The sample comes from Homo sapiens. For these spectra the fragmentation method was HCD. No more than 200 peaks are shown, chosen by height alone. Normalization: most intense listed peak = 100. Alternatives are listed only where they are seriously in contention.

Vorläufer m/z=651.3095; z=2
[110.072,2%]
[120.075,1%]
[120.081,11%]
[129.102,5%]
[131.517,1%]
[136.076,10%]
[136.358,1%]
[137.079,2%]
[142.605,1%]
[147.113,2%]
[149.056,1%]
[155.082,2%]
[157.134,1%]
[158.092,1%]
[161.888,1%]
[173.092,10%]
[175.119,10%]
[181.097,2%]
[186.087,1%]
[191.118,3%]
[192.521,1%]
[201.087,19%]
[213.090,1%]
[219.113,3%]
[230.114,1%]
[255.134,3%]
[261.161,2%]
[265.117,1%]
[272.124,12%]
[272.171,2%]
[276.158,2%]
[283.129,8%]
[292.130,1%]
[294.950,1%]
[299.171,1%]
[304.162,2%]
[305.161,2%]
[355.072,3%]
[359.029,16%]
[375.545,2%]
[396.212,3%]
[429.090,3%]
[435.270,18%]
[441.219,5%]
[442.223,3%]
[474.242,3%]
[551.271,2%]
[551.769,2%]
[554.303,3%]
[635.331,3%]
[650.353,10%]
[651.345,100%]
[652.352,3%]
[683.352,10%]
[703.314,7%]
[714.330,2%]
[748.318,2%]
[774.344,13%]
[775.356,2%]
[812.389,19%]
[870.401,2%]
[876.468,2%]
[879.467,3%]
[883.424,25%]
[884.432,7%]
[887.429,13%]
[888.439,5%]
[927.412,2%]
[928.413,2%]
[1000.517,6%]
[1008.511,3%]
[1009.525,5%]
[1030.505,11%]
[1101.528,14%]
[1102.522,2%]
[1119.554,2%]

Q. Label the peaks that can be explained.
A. 110.072 [immonium H], 120.081 [immonium F], 158.092 [y1-NH3], 173.092 [a2], 175.119 [y1], 191.118 [int AF-CO], 201.087 [b2], 219.113 [int AF], 272.124 [b3], 304.162 [y2], 441.219 [y3], 442.223 [y3 13C], 551.271 [y9^2], 551.769 [y9^2 13C], 554.303 [y4], 683.352 [y5], 748.318 [b7], 812.389 [y6], 883.424 [y7], 884.432 [y7 13C], 1030.505 [y8], 1101.528 [y9], 1102.522 [y9 13C]

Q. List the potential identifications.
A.
1) AEAFAEELHER, 99%

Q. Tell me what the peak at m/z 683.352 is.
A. Assignment for m/z 683.352: y5, i.e. the last 5 residues (ELHER), charge 1+.